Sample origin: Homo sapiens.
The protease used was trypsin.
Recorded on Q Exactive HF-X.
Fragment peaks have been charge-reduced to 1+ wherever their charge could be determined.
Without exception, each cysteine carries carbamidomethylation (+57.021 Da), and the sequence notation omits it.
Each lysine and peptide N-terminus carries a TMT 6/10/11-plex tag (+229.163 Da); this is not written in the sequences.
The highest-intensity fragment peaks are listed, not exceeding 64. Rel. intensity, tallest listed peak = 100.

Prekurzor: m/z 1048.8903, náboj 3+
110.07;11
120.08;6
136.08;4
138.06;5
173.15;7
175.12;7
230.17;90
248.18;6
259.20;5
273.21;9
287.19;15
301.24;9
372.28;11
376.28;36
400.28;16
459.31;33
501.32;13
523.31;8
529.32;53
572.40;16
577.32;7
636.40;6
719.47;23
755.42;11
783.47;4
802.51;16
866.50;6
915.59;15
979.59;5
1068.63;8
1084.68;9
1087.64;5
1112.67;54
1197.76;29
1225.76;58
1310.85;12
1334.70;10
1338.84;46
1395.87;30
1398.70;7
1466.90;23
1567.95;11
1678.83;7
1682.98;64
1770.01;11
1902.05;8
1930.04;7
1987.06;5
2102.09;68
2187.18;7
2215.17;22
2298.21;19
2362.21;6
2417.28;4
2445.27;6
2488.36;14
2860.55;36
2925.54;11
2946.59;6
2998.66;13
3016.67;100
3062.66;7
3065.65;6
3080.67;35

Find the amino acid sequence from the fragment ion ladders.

The neutral mass is 3143.649 Da for the 3+ precursor at m/z 1048.8903.

y series (read from the C-terminus; start 19.018, water plus a proton):
y1 376.28: +357.26 = K(+229.16)
y2 523.31: +147.03 = M(+15.99)
y3 636.40: +113.09 = L/I
y4 783.47: +147.07 = F
MH+ - last y ion: 2361.19 = an unread stretch

b fragments, read from the N-terminus, starting with one proton (1.007):
b1 287.19: +286.18 = G with the terminal +229.16
b2 400.28: +113.09 = L/I
b3 529.32: +129.04 = E
b5 755.42: +226.10 = a gap that may be E + P (this step gives no order)
b6 1112.67: +357.25 = K(+229.16)
b7 1225.76: +113.09 = L/I
b8 1338.84: +113.08 = L/I
b9 1395.87: +57.03 = G
b10 1466.90: +71.03 = A
b11 1567.95: +101.05 = T
b12 1682.98: +115.03 = D
b13 1770.01: +87.03 = S
b14 1930.04: +160.03 = C(+57.02)
b15 1987.06: +57.02 = G
b16 2102.09: +115.03 = D
b17 2215.17: +113.08 = L/I
b18 2362.21: +147.04 = M(+15.99)

So far the sequence reads GLE(226.10 Da)KLLGATDSCGDLM(+15.99)FLM(+15.99)K, with masses in place of the unread parts. Any L could be I.

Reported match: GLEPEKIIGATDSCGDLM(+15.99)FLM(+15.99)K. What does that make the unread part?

226.10 Da is PE, whose residues add up to 226.095.
Calculated mass 3143.653 Da; observed 3143.649 Da.

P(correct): 0.99
Identified fragments:
120.08,imm. F
230.17,cleaved tag
259.20,a1
287.19,b1
372.28,a2
376.28,y1
400.28,b2
459.31,y2-CH4SO
501.32,a3
523.31,y2
529.32,b3
572.40,y3-CH4SO
636.40,y3
719.47,y4-CH4SO
755.42,b5
783.47,y4
866.50,y5-CH4SO
979.59,y6-CH4SO
1084.68,a6
1112.67,b6
1197.76,a7
1225.76,b7
1310.85,a8
1338.84,b8
1395.87,b9
1398.70,y10-CH4SO
1466.90,b10
1567.95,b11
1682.98,b12
1770.01,b13
1902.05,a14
1930.04,b14
1987.06,b15
2102.09,b16
2187.18,a17
2215.17,b17
2298.21,b18-CH4SO
2362.21,b18
2445.27,b19-CH4SO